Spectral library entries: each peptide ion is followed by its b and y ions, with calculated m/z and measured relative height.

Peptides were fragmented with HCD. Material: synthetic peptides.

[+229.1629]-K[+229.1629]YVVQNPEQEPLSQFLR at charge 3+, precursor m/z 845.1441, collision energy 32
175.119	100	y1
288.203	20	y2
294.218	40	b1²⁺
375.749	150	b2²⁺
425.284	509	b3²⁺
430.753	80	y7²⁺
435.271	40	y3
474.818	400	b4²⁺
538.847	709	b5²⁺
563.330	40	y4
587.428	40	b1
595.869	999	b6²⁺
644.395	40	b7²⁺
650.362	90	y5
672.351	150	y11²⁺
708.916	260	b8²⁺
729.373	20	y12²⁺
750.491	50	b2
763.446	30	y6
772.945	140	b9²⁺
837.467	190	b10²⁺
849.560	90	b3
860.499	490	y7
942.535	10	b12²⁺
948.628	100	b4
989.541	130	y8
1076.687	90	b5
1117.600	150	y9
1180.157	20	b16²⁺
1190.730	150	b6
1246.643	50	y10
1343.695	230	y11
1416.825	10	b8
1457.738	60	y12
1585.797	20	y13
1684.865	20	y14

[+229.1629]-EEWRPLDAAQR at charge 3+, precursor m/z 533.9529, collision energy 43
175.119	729	y1
303.178	60	y2
359.213	420	b1
374.215	100	y3
385.711	50	y7²⁺
415.722	240	b4²⁺
445.252	999	y4
463.762	40	y8²⁺
464.248	30	b5²⁺
488.255	759	b2
520.790	50	b6²⁺
556.802	230	y9²⁺
560.279	310	y5
578.303	829	b7²⁺
613.822	180	b8²⁺
621.323	60	y10²⁺
649.341	80	b9²⁺
673.363	180	y6
674.335	160	b3
713.370	50	b10²⁺
770.416	559	y7
830.436	10	b4
927.489	20	b5
1155.600	20	b7

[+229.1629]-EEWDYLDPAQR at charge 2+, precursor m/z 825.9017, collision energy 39
175.119	150	y1
303.178	20	y2
359.213	120	b1
374.215	10	y3
471.267	999	y4
488.255	140	b2
674.335	30	b3
789.362	220	b4
862.442	30	y7
952.425	60	b5
1065.509	20	b6
1163.548	10	y9
1180.536	70	b7

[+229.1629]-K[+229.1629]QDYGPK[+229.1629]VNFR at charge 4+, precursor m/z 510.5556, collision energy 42
175.119	490	y1
294.218	90	b1²⁺
322.187	100	y2
358.247	70	b2²⁺
415.760	999	b3²⁺
436.230	90	y3
495.308	100	y6²⁺
497.292	90	b4²⁺
502.308	300	b7³⁺
523.819	140	y7²⁺
525.803	220	b5²⁺
573.345	110	b9³⁺
574.329	30	b6²⁺
587.428	30	b1
605.351	490	y8²⁺
622.368	120	b10³⁺
662.864	30	y9²⁺
715.487	10	b2
726.893	50	y10²⁺
752.958	20	b7²⁺
830.514	50	b3
989.609	20	y6
1046.631	40	y7
1050.598	20	b5
1209.694	30	y8

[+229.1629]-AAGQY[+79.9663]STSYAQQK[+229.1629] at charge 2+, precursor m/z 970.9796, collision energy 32
301.207	959	b1
372.244	999	b2
376.276	959	y1
429.266	350	b3
504.334	649	y2
557.324	380	b4
632.393	539	y3
703.430	619	y4
800.354	220	b5
866.493	270	y5
887.386	400	b6
988.434	130	b7
1141.605	320	y8
1238.529	100	b9
1309.566	270	b10
1384.635	130	y9
1437.625	250	b11
1565.683	190	b12
1569.715	330	y11
1640.752	250	y12

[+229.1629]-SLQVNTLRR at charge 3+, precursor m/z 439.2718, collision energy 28
166.114	30	y2²⁺
175.119	999	y1
222.656	80	y3²⁺
273.180	160	y4²⁺
317.202	90	b1
330.201	180	y5²⁺
331.220	60	y2
379.735	150	y6²⁺
430.286	300	b2
443.764	20	y7²⁺
444.304	70	y3
500.307	50	y8²⁺
545.352	80	y4
558.345	529	b3
571.348	569	b8²⁺
657.413	140	b4
659.395	90	y5
758.463	20	y6
771.456	50	b5
872.504	20	b6
985.588	20	b7

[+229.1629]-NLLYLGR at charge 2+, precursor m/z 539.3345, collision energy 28
175.119	779	y1
232.140	140	y2
344.213	549	b1
345.224	130	y3
457.297	519	b2
508.288	160	y4
570.381	749	b3
621.372	310	y5
733.445	999	b4
734.456	739	y6
846.529	509	b5
903.550	509	b6

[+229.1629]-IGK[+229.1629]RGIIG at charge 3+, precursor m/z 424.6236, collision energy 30
189.123	999	y2
343.254	250	b1
379.270	500	b3²⁺
400.276	312	b2
457.321	187	b4²⁺
465.308	874	y7²⁺
542.374	250	b6²⁺

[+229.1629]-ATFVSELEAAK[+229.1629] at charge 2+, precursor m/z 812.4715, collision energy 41
301.207	839	b1
376.276	689	y1
402.255	949	b2
447.313	430	y2
518.350	500	y3
549.323	999	b3
647.393	250	y4
648.392	619	b4
735.424	330	b5
760.477	210	y5
864.466	549	b6
889.519	80	y6
976.551	200	y7
977.551	290	b7
1075.620	60	y8
1106.593	210	b8
1177.630	70	b9
1222.688	30	y9
1248.667	30	b10
1323.736	30	y10

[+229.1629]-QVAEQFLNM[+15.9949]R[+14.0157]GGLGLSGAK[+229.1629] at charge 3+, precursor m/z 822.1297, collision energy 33
358.229	999	b1
376.276	300	y1
447.313	120	y2
457.297	629	b2
504.334	430	y3
528.334	280	b3
579.861	100	y10²⁺
591.366	500	y4
657.377	420	b4
704.450	110	y5
738.895	130	b10²⁺
761.472	559	y6
785.435	380	b5
840.477	130	y14²⁺
904.506	509	y15²⁺
931.577	160	y8
932.504	340	b6
937.511	220	b15²⁺
969.027	230	y16²⁺
988.599	430	y9
1004.546	599	y17²⁺
1045.057	100	b18²⁺
1045.588	340	b7
1054.080	639	y18²⁺

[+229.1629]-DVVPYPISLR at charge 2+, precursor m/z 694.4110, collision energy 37
175.119	390	y1
288.203	50	y2
345.197	779	b1
375.235	60	y3
444.266	829	b2
488.319	20	y4
543.334	999	b3
585.372	150	y5
640.387	80	b4
748.435	40	y6
803.450	509	b5
845.488	709	y7
900.503	10	b6
944.556	190	y8
1013.587	40	b7
1043.625	300	y9
1100.619	30	b8
1213.703	40	b9

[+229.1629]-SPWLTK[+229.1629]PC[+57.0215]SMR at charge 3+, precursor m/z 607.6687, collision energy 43
175.119	579	y1
306.159	80	y2
317.202	999	b1
393.191	80	y3
554.794	150	y7²⁺
586.366	230	b6²⁺
600.334	370	b3
611.336	120	y8²⁺
650.275	629	y5
704.376	90	y9²⁺
713.418	110	b4
752.902	500	y10²⁺
814.466	100	b5
823.944	100	b10²⁺
1007.533	90	y6
1108.580	110	y7
1221.665	130	y8

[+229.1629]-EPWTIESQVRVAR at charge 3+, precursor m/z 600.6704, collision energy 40
175.119	849	y1
246.156	130	y2
300.701	40	y5²⁺
345.224	170	y3
359.213	999	b1
408.246	450	y7²⁺
456.266	210	b2
472.767	30	y8²⁺
501.326	50	y4
529.309	90	y9²⁺
579.833	210	y10²⁺
600.394	340	y5
642.345	420	b3
672.873	150	y11²⁺
721.399	939	y12²⁺
728.393	50	b10²⁺
743.393	629	b4
777.927	60	b11²⁺
813.446	120	b12²⁺
815.485	130	y7
856.477	130	b5
944.527	100	y8
985.519	110	b6
1057.611	60	y9
1158.659	90	y10
1441.791	40	y12